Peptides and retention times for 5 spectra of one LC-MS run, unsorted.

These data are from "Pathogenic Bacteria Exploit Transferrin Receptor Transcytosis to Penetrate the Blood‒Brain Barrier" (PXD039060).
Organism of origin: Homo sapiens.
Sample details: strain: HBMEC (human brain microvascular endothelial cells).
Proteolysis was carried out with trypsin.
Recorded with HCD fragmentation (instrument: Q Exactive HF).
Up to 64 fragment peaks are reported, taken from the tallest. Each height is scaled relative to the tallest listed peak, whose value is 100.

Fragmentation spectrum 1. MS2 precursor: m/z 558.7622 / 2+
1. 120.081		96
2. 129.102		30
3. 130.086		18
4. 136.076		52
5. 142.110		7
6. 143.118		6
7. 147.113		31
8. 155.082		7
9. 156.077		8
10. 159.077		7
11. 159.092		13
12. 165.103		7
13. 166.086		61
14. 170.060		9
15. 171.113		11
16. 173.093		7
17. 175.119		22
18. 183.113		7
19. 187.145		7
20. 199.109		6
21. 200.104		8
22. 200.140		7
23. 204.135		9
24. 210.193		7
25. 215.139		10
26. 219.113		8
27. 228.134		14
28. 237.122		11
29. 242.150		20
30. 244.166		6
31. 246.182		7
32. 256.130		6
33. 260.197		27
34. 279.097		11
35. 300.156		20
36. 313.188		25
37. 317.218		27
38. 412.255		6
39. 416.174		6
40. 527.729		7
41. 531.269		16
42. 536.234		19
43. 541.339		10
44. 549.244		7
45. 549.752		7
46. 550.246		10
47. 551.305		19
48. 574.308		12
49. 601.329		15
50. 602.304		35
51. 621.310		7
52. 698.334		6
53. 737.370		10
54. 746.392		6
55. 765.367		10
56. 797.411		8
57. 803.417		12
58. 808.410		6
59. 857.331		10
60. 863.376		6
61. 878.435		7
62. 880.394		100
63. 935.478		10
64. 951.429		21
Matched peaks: 120.081 immonium F | 136.076 immonium Y | 155.082 int. PG | 166.086 y1 | 219.113 y2-18 | 237.122 y2 | 279.097 int. YD | 531.269 b5 | 549.752 precursor-18^2 | 550.246 precursor-17^2 | 574.308 a6 | 602.304 b6 | 737.370 a7 | 765.367 b7 | 880.394 b8 | 951.429 b9
Candidate peptides: {"RPGYGAYDAF": "confident"}
Retention time: 32.4 min

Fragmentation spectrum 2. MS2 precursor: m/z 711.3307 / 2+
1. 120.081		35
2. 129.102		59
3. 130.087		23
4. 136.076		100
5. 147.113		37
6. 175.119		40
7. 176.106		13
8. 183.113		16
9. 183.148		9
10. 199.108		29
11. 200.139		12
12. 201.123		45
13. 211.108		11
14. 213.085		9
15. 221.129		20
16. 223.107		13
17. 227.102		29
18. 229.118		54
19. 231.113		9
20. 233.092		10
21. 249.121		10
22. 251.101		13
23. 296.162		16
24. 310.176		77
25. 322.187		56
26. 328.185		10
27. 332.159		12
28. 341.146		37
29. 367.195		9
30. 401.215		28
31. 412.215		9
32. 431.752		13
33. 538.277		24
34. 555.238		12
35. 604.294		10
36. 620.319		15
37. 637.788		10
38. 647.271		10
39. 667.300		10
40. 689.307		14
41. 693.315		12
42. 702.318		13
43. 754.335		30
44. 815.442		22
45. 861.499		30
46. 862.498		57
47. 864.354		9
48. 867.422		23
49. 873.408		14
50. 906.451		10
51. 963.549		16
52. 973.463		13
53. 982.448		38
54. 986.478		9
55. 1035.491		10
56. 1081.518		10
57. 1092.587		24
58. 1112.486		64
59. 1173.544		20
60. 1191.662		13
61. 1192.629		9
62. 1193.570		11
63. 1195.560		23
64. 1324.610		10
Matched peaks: 120.081 immonium F | 175.119 y1 | 199.108 a2 | 227.102 b2 | 322.187 y2 | 328.185 int. VDI | 341.146 b3 | 555.238 b5 | 667.300 y5 | 702.318 precursor-18^2 | 754.335 y6 | 867.422 y7 | 982.448 y8 | 1081.518 y9 | 1195.560 y10 | 1324.610 y11
Candidate peptides: {"PENVDISETDFR": "confident"}
Retention time: 33.0 min

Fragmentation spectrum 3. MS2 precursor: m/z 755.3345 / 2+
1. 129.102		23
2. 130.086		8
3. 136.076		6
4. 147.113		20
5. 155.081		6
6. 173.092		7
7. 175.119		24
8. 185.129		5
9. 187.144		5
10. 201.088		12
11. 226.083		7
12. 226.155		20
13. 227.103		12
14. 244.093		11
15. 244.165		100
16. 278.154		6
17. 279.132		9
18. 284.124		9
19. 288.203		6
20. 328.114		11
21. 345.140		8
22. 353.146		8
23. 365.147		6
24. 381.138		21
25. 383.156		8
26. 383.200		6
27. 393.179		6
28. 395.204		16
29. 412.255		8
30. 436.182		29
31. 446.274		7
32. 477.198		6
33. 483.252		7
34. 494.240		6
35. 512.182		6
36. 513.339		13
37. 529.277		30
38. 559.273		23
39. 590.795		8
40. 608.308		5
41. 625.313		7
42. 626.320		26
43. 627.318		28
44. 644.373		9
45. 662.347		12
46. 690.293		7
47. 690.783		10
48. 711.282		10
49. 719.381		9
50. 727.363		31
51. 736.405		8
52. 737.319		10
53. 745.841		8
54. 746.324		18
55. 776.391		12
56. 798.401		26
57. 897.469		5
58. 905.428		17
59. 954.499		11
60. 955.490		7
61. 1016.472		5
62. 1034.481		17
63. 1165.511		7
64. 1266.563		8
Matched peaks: 175.119 y1 | 226.083 b2-18 | 244.093 b2 | 288.203 y2 | 328.114 b3-17 | 345.140 b3 | 446.274 y4 | 662.347 y6 | 746.324 precursor-18^2 | 776.391 y7 | 905.428 y8 | 1016.472 y9-18 | 1034.481 y9 | 1165.511 y10 | 1266.563 y11
Candidate peptides: {"QDTMEENSESALR": "confident"}
Retention time: 19.9 min

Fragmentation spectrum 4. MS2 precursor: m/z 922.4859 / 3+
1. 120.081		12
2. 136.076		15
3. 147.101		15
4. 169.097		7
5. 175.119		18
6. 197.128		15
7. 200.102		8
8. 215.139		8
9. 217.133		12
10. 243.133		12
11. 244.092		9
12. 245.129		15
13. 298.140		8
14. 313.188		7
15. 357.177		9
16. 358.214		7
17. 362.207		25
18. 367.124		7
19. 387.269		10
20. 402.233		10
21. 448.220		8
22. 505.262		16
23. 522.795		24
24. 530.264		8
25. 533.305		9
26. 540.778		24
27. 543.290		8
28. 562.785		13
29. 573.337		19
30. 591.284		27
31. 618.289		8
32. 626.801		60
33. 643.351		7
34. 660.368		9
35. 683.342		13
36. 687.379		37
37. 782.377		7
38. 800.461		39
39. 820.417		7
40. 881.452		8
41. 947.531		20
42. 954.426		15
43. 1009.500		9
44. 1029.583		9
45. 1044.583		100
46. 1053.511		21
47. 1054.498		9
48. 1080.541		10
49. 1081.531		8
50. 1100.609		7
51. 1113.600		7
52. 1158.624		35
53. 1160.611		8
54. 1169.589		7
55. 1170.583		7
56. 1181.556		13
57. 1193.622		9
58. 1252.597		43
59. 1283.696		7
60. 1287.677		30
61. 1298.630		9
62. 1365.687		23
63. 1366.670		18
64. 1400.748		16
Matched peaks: 120.081 immonium F | 136.076 immonium Y | 169.097 int. PA | 175.119 y1 | 200.102 int. QA | 215.139 int. IE-28 | 217.133 int. PF-28 | 243.133 int. IE | 244.092 int. EN | 245.129 int. PF | 298.140 int. PAE | 313.188 int. QAI | 357.177 int. IEN | 358.214 int. PFL | 387.269 y3 | 522.795 y9^2 | 573.337 y5 | 591.284 b11^2 | 618.289 b12-17^2 | 626.801 b12^2 | 683.342 b13^2 | 687.379 y6 | 800.461 y7 | 947.531 y8 | 954.426 b9 | 1044.583 y9 | 1053.511 b10 | 1158.624 y10 | 1181.556 b11 | 1252.597 b12 | 1287.677 y11 | 1365.687 b13 | 1400.748 y12
Candidate peptides: {"GDPAEYAHLVQAIIENPFLNGEVIR": "confident"}
Retention time: 56.5 min

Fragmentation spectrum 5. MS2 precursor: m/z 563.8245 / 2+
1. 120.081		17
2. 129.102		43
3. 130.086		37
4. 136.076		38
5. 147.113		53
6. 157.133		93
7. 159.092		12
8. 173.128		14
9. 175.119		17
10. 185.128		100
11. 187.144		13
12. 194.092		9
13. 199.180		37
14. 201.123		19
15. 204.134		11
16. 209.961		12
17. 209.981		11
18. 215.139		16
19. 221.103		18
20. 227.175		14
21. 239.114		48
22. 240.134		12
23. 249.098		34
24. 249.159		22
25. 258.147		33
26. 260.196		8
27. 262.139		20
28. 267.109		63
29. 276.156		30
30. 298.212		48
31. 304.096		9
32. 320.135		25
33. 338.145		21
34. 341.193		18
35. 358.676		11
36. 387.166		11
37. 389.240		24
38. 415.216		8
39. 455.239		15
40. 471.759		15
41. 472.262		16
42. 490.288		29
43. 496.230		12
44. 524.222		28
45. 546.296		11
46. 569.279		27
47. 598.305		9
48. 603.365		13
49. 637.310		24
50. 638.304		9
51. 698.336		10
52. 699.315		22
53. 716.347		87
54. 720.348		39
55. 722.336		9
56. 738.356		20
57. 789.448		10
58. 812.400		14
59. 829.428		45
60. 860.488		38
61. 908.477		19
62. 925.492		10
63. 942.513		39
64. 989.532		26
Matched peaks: 120.081 immonium F | 129.102 y1-18 | 130.086 y1-17 | 147.113 y1 | 157.133 a2 | 185.128 b2 | 199.180 int. IL-28 | 204.134 y2 | 227.175 int. IL | 298.212 b3 | 341.193 y3 | 358.676 y6^2 | 415.216 y7^2 | 455.239 y4 | 471.759 y8^2 | 472.262 y8^2+i | 569.279 y5 | 699.315 y6-17 | 716.347 y6 | 812.400 y7-17 | 829.428 y7 | 925.492 y8-17 | 942.513 y8
Candidate peptides: {"AILIFNNHGK": "confident"}
Retention time: 31.0 min